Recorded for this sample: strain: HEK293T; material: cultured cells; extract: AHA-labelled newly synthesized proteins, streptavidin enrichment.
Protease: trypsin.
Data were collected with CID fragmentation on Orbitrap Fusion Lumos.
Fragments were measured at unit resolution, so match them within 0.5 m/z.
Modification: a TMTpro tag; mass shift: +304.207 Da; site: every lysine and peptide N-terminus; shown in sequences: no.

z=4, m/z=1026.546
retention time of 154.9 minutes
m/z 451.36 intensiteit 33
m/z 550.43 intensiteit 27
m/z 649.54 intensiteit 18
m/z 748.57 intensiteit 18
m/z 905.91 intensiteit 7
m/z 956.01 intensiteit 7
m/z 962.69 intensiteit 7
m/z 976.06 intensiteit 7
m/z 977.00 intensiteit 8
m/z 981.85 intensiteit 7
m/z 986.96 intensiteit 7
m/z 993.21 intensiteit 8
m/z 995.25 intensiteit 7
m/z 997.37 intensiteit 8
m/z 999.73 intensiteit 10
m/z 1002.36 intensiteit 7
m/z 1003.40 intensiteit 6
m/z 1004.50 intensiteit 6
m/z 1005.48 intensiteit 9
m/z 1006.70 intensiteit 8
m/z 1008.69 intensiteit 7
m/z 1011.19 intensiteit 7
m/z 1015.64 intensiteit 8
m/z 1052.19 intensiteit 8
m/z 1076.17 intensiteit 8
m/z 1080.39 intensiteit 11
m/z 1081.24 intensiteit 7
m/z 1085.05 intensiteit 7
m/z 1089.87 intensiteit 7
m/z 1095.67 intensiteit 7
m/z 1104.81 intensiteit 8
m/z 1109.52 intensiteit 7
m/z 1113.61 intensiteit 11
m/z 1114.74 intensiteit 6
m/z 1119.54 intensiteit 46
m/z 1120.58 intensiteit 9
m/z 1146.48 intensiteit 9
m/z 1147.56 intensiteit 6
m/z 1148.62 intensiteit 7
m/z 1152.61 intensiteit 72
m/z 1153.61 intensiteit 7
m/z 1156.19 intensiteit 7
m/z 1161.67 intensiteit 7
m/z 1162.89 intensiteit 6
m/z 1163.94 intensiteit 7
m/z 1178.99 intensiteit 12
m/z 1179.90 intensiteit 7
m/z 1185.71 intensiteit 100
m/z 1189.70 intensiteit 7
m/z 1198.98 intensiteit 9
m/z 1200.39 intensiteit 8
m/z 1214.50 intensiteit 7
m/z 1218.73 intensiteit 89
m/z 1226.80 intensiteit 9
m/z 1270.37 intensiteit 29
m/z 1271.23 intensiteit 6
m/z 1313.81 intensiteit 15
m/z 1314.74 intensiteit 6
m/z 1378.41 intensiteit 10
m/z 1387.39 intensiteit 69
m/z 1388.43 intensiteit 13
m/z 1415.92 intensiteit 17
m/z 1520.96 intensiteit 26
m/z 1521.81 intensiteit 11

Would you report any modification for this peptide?
Nope.

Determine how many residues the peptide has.
Residue count: 32.

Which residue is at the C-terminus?
K (lysine).

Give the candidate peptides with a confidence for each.
LFVGGLNFNTDEQALEDHFSSFGPISEVVVVK
Posterior probability: 99%

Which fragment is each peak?
451.36 (y1) | 550.43 (y2) | 649.54 (y3) | 748.57 (y4) | 1152.61 (b8) | 1153.61 (b8 isotope) | 1226.80 (b19^2+) | 1270.37 (b20^2+) | 1313.81 (b21^2+ or y10-17) | 1378.41 (b22-18^2+) | 1387.39 (b22^2+) | 1415.92 (b23^2+) | 1520.96 (b25^2+)

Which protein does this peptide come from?
RNA-binding protein 3 (RBM3, P98179), residues 8 to 39.

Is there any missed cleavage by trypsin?
No missed cleavages.

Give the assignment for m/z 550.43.
m/z 550.43 corresponds to y2, i.e. the last 2 residues (VK), charge 1+.